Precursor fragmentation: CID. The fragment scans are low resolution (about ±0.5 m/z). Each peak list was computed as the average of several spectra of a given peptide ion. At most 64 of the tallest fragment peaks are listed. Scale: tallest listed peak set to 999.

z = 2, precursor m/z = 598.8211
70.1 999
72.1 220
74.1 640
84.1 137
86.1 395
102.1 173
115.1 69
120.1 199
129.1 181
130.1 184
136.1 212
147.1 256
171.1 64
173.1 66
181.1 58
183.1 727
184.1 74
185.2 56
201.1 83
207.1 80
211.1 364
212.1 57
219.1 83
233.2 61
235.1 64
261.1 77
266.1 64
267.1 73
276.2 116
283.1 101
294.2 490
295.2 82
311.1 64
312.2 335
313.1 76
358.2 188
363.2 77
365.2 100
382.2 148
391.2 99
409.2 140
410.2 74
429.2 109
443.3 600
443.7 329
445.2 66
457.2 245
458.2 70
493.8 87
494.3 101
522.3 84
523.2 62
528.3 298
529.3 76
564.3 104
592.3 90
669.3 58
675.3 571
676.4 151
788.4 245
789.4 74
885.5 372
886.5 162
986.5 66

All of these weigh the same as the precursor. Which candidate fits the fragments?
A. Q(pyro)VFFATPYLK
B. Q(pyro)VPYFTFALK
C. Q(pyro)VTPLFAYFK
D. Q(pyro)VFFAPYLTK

C
Per candidate, the matched b and y ions number 6 for A, 5 for B, 15 for C and 6 for D.

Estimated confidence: secure, 99%
Labelled peaks: 147.1 -> y1 | 294.2 -> y2 | 457.2 -> y3 | 528.3 -> y4 | 675.3 -> y5 | 788.4 -> y6 | 885.5 -> y7 | 443.3 -> y7²⁺ | 986.5 -> y8 | 493.8 -> y8²⁺ | 211.1 -> b2 | 312.2 -> b3 | 409.2 -> b4 | 522.3 -> b5 | 669.3 -> b6 | 129.1 -> y1-H2O | 130.1 -> y1-NH3 | 276.2 -> y2-H2O | 391.2 -> b4-H2O | 84.1 -> a1 | 183.1 -> a2 | 70.1 -> immonium P | 72.1 -> immonium V | 86.1 -> immonium L/I | 120.1 -> immonium F | 136.1 -> immonium Y | 458.2 -> y3 iso1 | 529.3 -> y4 iso1 | 676.4 -> y5 iso1 | 789.4 -> y6 iso1